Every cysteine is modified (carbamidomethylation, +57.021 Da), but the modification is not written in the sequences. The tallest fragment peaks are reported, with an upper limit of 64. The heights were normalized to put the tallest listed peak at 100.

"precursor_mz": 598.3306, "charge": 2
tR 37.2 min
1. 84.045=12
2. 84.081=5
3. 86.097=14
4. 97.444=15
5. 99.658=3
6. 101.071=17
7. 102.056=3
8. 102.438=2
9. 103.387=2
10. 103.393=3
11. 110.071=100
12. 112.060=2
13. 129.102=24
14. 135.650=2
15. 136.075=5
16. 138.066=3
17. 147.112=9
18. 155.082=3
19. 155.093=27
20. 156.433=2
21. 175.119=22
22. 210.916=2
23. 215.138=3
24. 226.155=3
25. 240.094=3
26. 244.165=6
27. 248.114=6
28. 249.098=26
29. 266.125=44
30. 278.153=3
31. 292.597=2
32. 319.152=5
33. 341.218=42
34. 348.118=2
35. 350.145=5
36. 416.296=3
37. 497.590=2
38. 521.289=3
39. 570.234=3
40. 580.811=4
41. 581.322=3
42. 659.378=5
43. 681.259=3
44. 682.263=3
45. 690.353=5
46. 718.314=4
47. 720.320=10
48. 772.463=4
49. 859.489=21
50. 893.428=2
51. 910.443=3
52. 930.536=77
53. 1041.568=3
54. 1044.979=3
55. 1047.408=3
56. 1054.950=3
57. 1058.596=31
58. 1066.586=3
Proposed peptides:
#1 HQASINELKR, probability 99%
Modifications: none | Formula: C50H86N18O16 | Intensity explained: 64% | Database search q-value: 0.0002 | Protein match: Band 4.1-like protein 1 (Epb41l1, Q9Z2H5) | Location: 507-516 | Species: Mus musculus | Observed mass: 1194.647 Da | Residues whose order the peaks leave open: N6-E7, L8-K9
Annotated peaks: E-18 immonium at 84.045, K-17 immonium at 84.081, L/I immonium at 86.097, Q immonium at 101.071, E immonium at 102.056, H immonium at 110.071, y1 at 175.119, b2-18 at 248.114, b2-17 at 249.098, b2 at 266.125, b3-18 at 319.152, y3 at 416.296, y9-17^2 at 521.289, y5 at 659.378, y6 at 772.463, y7 at 859.489, y8 at 930.536, y9-17 at 1041.568, y9 at 1058.596

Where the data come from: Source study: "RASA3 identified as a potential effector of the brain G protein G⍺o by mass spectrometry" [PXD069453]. Sample species: Mus musculus. The sample: material: whole brain lysate immunoprecipitate; treatment: control IgG IP; extract: gel plug in-gel tryptic digest. The protein sample was treated with trypsin for digestion. Spectra from Q Exactive Plus, fragmentation method HCD.